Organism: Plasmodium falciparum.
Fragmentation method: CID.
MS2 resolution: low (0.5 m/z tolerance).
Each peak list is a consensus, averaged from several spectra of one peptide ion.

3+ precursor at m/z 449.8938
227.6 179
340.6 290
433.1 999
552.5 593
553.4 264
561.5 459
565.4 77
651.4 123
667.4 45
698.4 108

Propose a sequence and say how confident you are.
  KES[Phospho]IINEGIHK, 0.99

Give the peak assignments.
340.6 y6-18^2 or y6-17^2
552.5 b10-98^2
561.5 y10-98^2
565.4 y5-18
651.4 b5
667.4 b6-98

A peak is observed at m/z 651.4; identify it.
m/z: 651.4 | Ion: b5 | Description: the first 5 residues (KESII), charge 1+

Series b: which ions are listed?
b5.